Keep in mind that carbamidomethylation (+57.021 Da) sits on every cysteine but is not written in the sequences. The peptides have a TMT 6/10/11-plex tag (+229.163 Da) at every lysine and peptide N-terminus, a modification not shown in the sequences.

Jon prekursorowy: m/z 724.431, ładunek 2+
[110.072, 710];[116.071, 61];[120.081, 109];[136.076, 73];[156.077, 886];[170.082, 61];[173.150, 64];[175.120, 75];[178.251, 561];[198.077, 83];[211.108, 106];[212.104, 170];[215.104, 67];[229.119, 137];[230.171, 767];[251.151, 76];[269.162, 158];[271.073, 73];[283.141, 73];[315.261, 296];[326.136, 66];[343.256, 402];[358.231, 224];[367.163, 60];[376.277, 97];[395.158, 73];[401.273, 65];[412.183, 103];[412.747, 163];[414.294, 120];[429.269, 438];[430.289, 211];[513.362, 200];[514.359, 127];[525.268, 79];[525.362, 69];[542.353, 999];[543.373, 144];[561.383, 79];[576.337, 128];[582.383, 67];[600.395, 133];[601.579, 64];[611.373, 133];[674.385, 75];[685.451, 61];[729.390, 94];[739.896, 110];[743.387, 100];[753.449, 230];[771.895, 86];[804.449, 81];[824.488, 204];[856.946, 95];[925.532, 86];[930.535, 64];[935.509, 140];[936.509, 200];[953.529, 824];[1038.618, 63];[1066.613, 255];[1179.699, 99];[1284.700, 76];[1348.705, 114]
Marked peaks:
156.077 y1
269.162 y2
358.231 b1
429.269 b2
542.353 b3
753.449 b5
824.488 b6
953.529 b7
1066.613 b8
1179.699 b9
251.151 y2-H2O
936.509 b7-NH3
401.273 a2
514.359 a3
925.532 a7
1038.618 a8
212.104 PN internal
283.141 PNA internal
412.183 PNAE internal
525.268 PNAEI internal
110.072 immonium H
230.171 tag ion
Suggested sequence: QALPNAEILIH (confidence 0.99)
Molecular formula: C63[13C]4H111N16[15N]O18; Theoretical neutral mass: 1446.8398 Da; Protein's organism: Desulfitobacterium hafniense; Cleavage: one end was not made by the enzyme; Order not fixed by the main ion series: P4-N5

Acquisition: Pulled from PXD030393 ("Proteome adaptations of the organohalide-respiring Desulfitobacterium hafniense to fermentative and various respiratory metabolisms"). In terms of species, the sample is from Desulfitobacterium hafniense DCB-2. Conditions of this sample: strain: DCB-2; material: cells; extract: OFF-Gel peptide fraction; fraction: 05. Protein digestion was performed with trypsin. Fragmentation by HCD; spectra measured on Orbitrap Fusion Lumos.